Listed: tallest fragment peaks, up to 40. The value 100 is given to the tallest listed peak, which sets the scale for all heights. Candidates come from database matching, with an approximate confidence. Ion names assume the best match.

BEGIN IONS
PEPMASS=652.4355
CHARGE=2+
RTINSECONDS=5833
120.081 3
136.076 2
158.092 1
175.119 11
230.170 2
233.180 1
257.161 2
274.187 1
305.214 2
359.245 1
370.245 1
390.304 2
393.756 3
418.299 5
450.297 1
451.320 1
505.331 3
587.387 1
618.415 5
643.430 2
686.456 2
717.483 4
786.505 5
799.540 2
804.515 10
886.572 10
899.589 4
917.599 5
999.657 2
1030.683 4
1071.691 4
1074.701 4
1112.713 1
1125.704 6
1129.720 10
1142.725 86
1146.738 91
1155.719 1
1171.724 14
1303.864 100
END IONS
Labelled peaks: y1-NH3 at 158.092, y1 at 175.119, y2-NH3 at 257.161, y2 at 274.187, intact tag at 305.214, y3-NH3 at 370.245, a1 at 390.304, b1 at 418.299, b2 at 505.331, y5 at 587.387, b3 at 618.415, p-H2O++ at 643.430, y6 at 686.456, b4 at 717.483, b5-H2O at 786.505, y7 at 799.540, b5 at 804.515, y8 at 886.572, b6-H2O at 899.589, b6 at 917.599, b7 at 1030.683, p at 1303.864
Best hit: [+304.2071]-LSLVSLLVR
Confidence in the match: 99%
Monoisotopic mass: 1302.8560 Da
Precursor mass error: +0.4 ppm
Share of listed intensity explained: 44%
From protein: Friend virus susceptibility 1 (Fv1, F1LMA5)
Protein positions: 169-177
Species: Rattus norvegicus
Residues the ladder does not order: none

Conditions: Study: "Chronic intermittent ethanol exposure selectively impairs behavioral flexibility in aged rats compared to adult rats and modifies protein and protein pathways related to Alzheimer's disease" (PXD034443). Organism: Rattus norvegicus. Recorded for this sample: material: hippocampus; time: aged (70 weeks old at start); tmt mix: ethanol gavage and water gavage rats; fraction: 10. The peptides result from digestion with trypsin. Acquisition instrument: Q Exactive HF.